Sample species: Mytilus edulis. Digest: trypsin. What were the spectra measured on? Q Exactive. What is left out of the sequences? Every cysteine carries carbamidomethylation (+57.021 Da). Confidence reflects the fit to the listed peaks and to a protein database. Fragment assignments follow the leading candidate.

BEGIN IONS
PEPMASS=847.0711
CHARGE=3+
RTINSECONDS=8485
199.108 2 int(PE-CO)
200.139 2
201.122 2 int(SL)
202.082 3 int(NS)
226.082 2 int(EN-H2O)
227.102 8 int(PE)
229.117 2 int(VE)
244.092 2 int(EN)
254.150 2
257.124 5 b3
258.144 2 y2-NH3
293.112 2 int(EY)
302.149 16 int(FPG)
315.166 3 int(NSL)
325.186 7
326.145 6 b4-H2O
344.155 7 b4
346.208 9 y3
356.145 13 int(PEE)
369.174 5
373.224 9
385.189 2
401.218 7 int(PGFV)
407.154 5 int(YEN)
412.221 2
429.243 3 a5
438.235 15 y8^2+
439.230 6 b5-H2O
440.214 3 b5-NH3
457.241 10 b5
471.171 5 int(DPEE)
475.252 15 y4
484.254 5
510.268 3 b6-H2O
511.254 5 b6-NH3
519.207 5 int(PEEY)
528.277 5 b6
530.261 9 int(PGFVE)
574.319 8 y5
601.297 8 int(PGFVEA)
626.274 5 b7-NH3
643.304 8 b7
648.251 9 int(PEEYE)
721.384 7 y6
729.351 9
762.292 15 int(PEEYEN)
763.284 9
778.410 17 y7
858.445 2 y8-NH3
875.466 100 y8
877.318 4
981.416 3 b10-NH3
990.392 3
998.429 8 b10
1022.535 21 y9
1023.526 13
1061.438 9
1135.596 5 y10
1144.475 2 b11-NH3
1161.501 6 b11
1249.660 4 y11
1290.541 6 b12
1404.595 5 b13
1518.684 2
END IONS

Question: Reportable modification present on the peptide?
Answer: Modifications to report: none.

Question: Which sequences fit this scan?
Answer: AANSLADPEEYENLFPGFVEAQK - 0.99

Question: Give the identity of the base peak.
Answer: m/z 875.466 is due to y8, that is, the last 8 residues (PGFVEAQK), charge 1+.

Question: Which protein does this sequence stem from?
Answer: Coatomer subunit beta' (MEDL_13517, A0A8S3QQF2), residues 747 to 769; it is shared, with other genes numbering 1.